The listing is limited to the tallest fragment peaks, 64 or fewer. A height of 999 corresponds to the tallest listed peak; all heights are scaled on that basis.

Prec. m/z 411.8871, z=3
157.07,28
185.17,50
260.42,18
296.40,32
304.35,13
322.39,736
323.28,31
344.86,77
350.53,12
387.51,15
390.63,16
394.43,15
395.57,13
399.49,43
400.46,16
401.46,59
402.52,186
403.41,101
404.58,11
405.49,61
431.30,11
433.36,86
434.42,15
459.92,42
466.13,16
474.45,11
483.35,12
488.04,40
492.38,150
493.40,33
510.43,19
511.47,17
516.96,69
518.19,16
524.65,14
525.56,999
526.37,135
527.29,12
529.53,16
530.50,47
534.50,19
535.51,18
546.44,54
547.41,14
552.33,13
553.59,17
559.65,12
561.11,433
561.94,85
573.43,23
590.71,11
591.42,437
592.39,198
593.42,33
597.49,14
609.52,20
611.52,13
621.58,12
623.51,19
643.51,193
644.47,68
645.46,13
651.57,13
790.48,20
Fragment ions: 296.40 b5^2+ | 322.39 y5^2+ | 344.86 b6^2+ | 401.46 b7^2+ | 433.36 y3 | 434.42 y3 isotope | 492.38 b4 | 493.40 b4 isotope | 530.50 b9^2+ | 546.44 y4 | 547.41 y4 isotope | 573.43 b5-18 | 591.42 b5 | 592.39 b5 isotope | 643.51 y5 | 644.47 y5 isotope
Assignment: KFSEVPLEER
Reliability: confident, 99%
Other possibilities: none
Mods: none | Calculated monoisotopic mass: 1232.6401 Da | Matched intensity: 44% | Neutral mass: 1232.639 Da

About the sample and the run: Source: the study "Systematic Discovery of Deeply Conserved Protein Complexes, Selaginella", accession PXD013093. Organism(s): Selaginella moellendorffii. Sample conditions: run type: fraction series; material: green tissue; extract: native protein extract, size exclusion chromatography; fraction: SEC fraction 20. Cleavage enzyme: trypsin. Measurements were performed with Orbitrap Fusion Lumos as the instrument. MS2 resolution: low (0.5 m/z tolerance).